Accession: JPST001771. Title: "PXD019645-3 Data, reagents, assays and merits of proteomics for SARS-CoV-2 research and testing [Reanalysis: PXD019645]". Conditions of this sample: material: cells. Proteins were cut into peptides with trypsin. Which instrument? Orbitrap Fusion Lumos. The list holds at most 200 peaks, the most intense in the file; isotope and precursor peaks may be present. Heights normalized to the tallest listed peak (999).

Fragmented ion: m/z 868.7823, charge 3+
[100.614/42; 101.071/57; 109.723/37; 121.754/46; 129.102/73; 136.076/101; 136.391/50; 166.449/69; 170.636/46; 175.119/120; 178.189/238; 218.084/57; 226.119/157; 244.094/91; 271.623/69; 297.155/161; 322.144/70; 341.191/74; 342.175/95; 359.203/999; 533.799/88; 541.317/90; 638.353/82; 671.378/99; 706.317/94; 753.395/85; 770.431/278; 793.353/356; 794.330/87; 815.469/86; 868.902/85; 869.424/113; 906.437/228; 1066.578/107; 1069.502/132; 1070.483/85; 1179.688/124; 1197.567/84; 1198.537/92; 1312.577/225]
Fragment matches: 175.119 -> y1, 359.203 -> y3, 706.317 -> y6, 793.353 -> y7, 906.437 -> y8, 1069.502 -> y9, 1197.567 -> y10, 1312.577 -> y11, 671.378 -> b6, 770.431 -> b7, 1066.578 -> b10, 533.799 -> b10^2, 1179.688 -> b11, 341.191 -> y3-H2O, 342.175 -> y3-NH3, 226.119 -> internal PQ, 244.094 -> internal QD, 297.155 -> internal PQA, 638.353 -> internal PQALLD, 101.071 -> Q immonium, 136.076 -> Y immonium
Potential peptides:
1. TKVQDVVPQALLDQYLSMTDPSR: secure
Modified residues: none
Formula: C113H186N30O38S
Cleavages seen: 12 of 22
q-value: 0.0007
Neutral mass: 2603.325 Da
Order not fixed by the main ion series: T1-V6, P8-A10, M18-D20, P21-S22